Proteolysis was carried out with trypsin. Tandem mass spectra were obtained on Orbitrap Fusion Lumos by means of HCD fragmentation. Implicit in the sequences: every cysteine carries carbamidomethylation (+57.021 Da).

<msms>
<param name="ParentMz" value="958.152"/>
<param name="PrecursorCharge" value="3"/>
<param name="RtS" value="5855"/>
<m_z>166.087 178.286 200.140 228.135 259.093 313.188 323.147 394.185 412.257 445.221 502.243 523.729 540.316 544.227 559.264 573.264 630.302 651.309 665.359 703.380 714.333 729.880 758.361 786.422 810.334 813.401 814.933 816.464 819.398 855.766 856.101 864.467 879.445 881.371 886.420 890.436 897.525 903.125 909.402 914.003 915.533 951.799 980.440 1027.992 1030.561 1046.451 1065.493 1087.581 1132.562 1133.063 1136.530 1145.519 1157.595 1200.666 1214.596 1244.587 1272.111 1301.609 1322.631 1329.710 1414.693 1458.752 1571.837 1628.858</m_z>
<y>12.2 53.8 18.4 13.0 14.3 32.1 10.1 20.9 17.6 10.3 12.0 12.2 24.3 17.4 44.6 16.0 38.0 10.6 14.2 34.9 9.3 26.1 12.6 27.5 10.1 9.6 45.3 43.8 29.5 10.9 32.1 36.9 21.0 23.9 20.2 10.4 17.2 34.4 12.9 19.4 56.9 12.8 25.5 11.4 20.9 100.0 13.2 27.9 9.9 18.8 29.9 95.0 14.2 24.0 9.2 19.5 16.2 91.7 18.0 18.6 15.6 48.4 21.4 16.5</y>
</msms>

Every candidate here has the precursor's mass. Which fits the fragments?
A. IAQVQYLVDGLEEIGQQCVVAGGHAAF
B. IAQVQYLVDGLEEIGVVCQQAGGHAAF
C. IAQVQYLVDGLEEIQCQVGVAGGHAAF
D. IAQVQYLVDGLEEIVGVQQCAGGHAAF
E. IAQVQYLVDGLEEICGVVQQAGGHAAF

B

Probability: 99%
Fragment matches: y1 at 166.087; y4 at 445.221; y5 at 502.243; y6 at 559.264; y7 at 630.302; y8 at 758.361; y9 at 886.420; y10 at 1046.451; y10^2 at 523.729; y11 at 1145.519; y11^2 at 573.264; y12 at 1244.587; y13 at 1301.609; y13^2 at 651.309; y14 at 1414.693; b3 at 313.188; b4 at 412.257; b5 at 540.316; b6 at 703.380; b7 at 816.464; b8 at 915.533; b9 at 1030.561; b10 at 1087.581; b11 at 1200.666; b12 at 1329.710; b13 at 1458.752; b14 at 1571.837; b15 at 1628.858; y24-NH3^2 at 1272.111; b8-H2O at 897.525; int QV-CO at 200.140; int QV at 228.135; int EE at 259.093; int AGGH at 323.147